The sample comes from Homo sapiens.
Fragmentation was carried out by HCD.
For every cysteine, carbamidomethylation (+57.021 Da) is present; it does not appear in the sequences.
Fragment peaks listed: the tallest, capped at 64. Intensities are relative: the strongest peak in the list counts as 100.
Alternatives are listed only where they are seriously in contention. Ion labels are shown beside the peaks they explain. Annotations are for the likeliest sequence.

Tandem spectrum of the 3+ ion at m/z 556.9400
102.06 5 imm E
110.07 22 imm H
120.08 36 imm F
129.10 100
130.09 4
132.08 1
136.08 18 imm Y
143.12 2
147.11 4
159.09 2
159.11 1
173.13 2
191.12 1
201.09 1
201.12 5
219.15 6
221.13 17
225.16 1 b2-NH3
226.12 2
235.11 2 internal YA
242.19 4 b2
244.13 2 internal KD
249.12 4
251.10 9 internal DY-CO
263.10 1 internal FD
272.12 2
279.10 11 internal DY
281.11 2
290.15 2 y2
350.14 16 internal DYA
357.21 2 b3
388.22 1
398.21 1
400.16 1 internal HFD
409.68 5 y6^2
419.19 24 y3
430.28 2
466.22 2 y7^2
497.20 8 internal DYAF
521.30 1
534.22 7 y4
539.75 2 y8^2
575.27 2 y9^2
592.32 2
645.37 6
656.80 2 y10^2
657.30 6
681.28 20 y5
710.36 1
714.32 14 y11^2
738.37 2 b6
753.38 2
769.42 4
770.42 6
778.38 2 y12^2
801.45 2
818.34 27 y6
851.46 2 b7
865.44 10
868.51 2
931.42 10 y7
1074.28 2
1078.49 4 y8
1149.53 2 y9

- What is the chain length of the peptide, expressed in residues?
  13 amino acid residues.

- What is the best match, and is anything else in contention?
  LKDYAFIHFDERD
Certainty: 0.99

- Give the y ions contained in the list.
  y2, y3, y4, y5, y6, y7, y8, y9, y10, y11 and y12.

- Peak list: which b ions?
  b2, b3, b6 and b7.

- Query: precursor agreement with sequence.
  That is an error of +2.3 ppm, since the calculated m/z is 556.9387.